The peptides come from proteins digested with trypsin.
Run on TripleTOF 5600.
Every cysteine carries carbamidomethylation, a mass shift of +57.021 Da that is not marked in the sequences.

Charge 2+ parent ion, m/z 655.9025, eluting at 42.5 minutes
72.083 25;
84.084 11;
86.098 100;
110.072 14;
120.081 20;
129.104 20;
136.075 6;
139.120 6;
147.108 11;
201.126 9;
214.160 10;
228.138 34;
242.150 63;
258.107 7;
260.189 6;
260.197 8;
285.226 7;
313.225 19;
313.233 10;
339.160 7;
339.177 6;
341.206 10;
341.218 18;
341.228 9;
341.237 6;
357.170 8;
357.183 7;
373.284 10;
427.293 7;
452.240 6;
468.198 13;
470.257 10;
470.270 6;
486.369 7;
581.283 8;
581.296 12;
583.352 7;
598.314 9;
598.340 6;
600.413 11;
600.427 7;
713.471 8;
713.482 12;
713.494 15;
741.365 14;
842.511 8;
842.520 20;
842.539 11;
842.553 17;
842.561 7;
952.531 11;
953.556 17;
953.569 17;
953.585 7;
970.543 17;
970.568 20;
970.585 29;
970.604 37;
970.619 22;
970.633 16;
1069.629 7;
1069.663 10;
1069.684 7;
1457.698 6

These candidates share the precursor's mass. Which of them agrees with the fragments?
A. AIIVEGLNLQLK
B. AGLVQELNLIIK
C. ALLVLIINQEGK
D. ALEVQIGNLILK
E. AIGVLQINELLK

Option: B; peptide: AGLVQELNLIIK.

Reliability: 99%
Peak labels: {"immonium V": 72.083, "immonium L/I": 86.098, "y1-H2O+": 129.104, "b3+": 242.150, "y2+": 260.197, "a4+": 313.225, "b4+": 341.218, "y3+": 373.284, "y4+": 486.369, "b6-NH3+": 581.296, "y10-NH3++": 583.352, "b6+": 598.314, "y5+": 600.413, "y6+": 713.494, "y7+": 842.539, "y8-NH3+": 953.569, "y8+": 970.585, "y9+": 1069.663}